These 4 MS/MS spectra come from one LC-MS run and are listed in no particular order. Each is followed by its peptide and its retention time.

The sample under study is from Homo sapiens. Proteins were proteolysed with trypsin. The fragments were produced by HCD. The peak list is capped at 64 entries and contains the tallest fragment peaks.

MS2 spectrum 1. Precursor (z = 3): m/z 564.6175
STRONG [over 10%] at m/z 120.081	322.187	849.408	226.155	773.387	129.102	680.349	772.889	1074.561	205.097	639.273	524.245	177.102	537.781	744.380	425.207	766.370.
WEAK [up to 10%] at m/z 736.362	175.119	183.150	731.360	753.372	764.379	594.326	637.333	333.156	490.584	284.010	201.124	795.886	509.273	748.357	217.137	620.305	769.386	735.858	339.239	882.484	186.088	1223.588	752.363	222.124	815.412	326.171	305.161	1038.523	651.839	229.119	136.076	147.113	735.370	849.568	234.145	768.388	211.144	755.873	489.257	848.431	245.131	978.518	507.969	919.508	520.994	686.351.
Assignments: 175.119 = y1, 322.187 = y2, 524.245 = y4, 639.273 = y5, 752.363 = y6, 849.408 = y7, 425.207 = y7^2, 489.257 = y8^2, 1074.561 = y9, 537.781 = y9^2, 594.326 = y10^2, 651.839 = y11^2, 680.349 = y12^2, 744.380 = y13^2, 772.889 = y14^2, 205.097 = b2, 333.156 = b3, 735.370 = y13-H2O^2, 735.858 = y13-NH3^2, 764.379 = y14-NH3^2, 177.102 = a2, 305.161 = a3, 183.150 = internal LP-CO, 186.088 = internal GQ, 201.124 = internal DL-CO, 211.144 = internal LP, 226.155 = internal PK, 229.119 = internal DL, 326.171 = internal DLP, 339.239 = internal LPK, 120.081 = immonium F, 736.362 = y13-NH3^2 isotope, 773.387 = y14^2 isotope
Hits:
#1 FGQGDLPKPIN(+0.98)SDFR [confident]
Elution time: 43.4 minutes

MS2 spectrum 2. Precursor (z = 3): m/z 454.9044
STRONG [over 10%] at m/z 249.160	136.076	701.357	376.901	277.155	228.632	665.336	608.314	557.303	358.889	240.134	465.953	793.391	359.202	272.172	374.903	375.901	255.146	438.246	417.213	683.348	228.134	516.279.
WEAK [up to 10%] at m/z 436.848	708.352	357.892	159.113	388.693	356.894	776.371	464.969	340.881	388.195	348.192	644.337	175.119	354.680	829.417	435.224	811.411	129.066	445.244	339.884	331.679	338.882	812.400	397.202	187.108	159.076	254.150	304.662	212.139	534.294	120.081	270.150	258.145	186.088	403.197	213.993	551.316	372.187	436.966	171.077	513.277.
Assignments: 175.119 = y1, 272.172 = y2, 359.202 = y3, 228.632 = y4^2, 557.303 = y5, 644.337 = y6, 701.357 = y7, 829.417 = y8, 277.155 = b2, 348.192 = b3, 435.224 = b4, 534.294 = b5, 255.146 = y2-NH3, 438.246 = y4-H2O, 270.150 = y5-H2O^2, 683.348 = y7-H2O, 811.411 = y8-H2O, 417.213 = b4-H2O, 516.279 = b5-H2O, 249.160 = a2, 159.076 = internal AS, 159.113 = internal SV-CO, 186.088 = internal QG, 187.108 = internal SV, 228.134 = internal VQ, 240.134 = internal ASV-H2O, 258.145 = internal ASV, 372.187 = internal SVQG, 136.076 = immonium Y
Hits:
#1 YIASVQGSTPSPR [confident]
Elution time: 28.3 minutes

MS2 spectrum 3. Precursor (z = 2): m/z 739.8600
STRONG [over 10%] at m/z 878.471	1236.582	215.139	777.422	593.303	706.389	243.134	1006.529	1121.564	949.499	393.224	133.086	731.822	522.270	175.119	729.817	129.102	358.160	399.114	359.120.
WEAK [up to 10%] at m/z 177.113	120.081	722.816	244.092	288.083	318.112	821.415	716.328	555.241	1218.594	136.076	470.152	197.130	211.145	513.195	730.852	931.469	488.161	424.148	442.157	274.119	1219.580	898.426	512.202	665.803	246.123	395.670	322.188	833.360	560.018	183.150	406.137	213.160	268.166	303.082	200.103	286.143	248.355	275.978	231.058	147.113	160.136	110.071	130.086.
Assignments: 175.119 = y1, 322.188 = y2, 393.224 = y3, 522.270 = y4, 593.303 = y5, 706.389 = y6, 777.422 = y7, 878.471 = y8, 949.499 = y9, 1006.529 = y10, 1121.564 = y11, 1236.582 = y12, 243.134 = b2, 358.160 = b3, 512.202 = b5-H2O, 215.139 = a2, 730.852 = p-H2O^2, 244.092 = internal DGA, 288.083 = internal N(+0.98)DG, 359.120 = internal N(+0.98)DGA, 120.081 = immonium F
Hits:
#1 LEN(+0.98)DGATALAEAFR [confident]
Elution time: 50.5 minutes

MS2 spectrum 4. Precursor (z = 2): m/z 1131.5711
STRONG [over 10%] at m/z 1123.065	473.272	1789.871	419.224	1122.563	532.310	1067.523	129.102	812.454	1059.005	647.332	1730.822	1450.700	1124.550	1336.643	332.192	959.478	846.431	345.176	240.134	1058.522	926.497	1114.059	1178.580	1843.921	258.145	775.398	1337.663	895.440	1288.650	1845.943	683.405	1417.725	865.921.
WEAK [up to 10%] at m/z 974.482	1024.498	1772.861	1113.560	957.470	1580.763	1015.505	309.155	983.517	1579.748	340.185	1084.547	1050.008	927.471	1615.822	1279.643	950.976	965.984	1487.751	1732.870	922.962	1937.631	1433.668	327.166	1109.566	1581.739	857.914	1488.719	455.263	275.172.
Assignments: 275.172 = y2, 332.192 = y3, 419.224 = y4, 532.310 = y5, 647.332 = y6, 775.398 = y7, 846.431 = y8, 974.482 = y9, 1178.580 = y11, 1279.643 = y12, 1336.643 = y13, 1450.700 = y14, 1579.748 = y15, 1789.871 = y17, 895.440 = y17^2, 959.478 = y18^2, 1067.523 = y20^2, 345.176 = b3, 473.272 = b4, 683.405 = b6, 812.454 = b7, 926.497 = b8, 983.517 = b9, 1084.547 = b10, 1288.650 = b12, 1487.751 = b14, 1615.822 = b15, 1730.822 = b16, 865.921 = b16^2, 1843.921 = b17, 965.984 = b18^2, 1058.522 = b20^2, 129.102 = y1-H2O, 258.145 = y2-NH3, 957.470 = y9-NH3, 1433.668 = y14-NH3, 1772.861 = y17-NH3, 950.976 = y18-NH3^2, 1015.505 = y19-NH3^2, 1059.005 = y20-NH3^2, 327.166 = b3-H2O, 455.263 = b4-H2O, 1124.550 = b11-NH3, 1050.008 = b20-NH3^2, 1122.563 = p-H2O^2, 1123.065 = p-NH3^2, 340.185 = internal PLE, 1580.763 = y15 isotope
Hits:
#1 KSEKPLENGTGFQAQDISGQK [confident]
Elution time: 31.6 minutes